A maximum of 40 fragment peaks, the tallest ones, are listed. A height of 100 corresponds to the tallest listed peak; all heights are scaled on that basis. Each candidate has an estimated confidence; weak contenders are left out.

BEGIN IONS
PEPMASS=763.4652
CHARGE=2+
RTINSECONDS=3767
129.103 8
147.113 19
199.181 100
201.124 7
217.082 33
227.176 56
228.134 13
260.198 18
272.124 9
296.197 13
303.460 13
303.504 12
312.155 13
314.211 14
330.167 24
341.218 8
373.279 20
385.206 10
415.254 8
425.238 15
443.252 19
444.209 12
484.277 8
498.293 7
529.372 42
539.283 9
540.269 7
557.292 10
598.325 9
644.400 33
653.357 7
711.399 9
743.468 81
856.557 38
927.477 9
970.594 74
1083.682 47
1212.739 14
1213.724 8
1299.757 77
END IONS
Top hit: LLSELNIVDGVILK, high
Theoretical neutral mass: 1524.9127 Da; Mass error: +2.1 ppm; Intensity explained: 88%; Cleavages seen: 11 of 13; Species: Drosophila melanogaster; Measured neutral mass: 1524.916 Da
Ions assigned: 129.103 [y1-H2O]; 147.113 [y1]; 199.181 [a2]; 201.124 [LS internal]; 217.082 [SE internal]; 227.176 [b2]; 228.134 [LN internal]; 260.198 [y2]; 272.124 [VDG internal]; 296.197 [b3-H2O]; 312.155 [LSE-H2O internal]; 314.211 [b3]; 330.167 [LSE internal]; 341.218 [LNI internal]; 373.279 [y3]; 415.254 [a4]; 425.238 [b4-H2O]; 443.252 [b4]; 444.209 [SELN internal]; 529.372 [y5]; 644.400 [y6]; 653.357 [b6-NH3]; 743.468 [y7]; 856.557 [y8]; 970.594 [y9]; 1083.682 [y10]; 1212.739 [y11]; 1299.757 [y12]

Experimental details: Source organism: Drosophila melanogaster. The protein sample was treated with trypsin for digestion. Precursors were fragmented using HCD; instrument: Q Exactive HF.